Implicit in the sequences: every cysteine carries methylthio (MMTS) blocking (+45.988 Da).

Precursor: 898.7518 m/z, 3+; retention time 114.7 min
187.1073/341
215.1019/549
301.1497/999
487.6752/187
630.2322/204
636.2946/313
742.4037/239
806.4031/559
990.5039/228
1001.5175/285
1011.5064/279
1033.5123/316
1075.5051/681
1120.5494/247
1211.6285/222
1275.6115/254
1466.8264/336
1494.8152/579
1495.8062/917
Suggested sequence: VDENGDPIWQHQSLGPDGLGEVGM(+15.99)K
ID confidence: highly likely, 90%
Modifications: oxidation on M24
Formula: C115H176N32O41S
Calculated mass: 2693.2391 Da
Explained intensity: 44%
Protein match: DNA-directed RNA polymerase III subunit RPC2 (RET1, P22276)
Position in protein: 811-835
Protein's organism: Saccharomyces cerevisiae
Fragment matches: [(187.1073, "a2"), (215.1019, "b2"), (630.2322, "b6"), (636.2946, "y6"), (742.4037, "y8-CH4SO"), (806.4031, "y8"), (1011.5064, "y11-CH4SO"), (1075.5051, "y11"), (1275.6115, "y13")]

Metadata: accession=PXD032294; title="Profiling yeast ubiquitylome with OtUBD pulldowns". The biological source of the sample is Saccharomyces cerevisiae. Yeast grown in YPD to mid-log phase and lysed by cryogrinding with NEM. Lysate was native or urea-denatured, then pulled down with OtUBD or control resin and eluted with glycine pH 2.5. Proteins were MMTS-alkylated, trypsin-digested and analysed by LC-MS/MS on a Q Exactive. The protease here was trypsin. The data come from Q Exactive.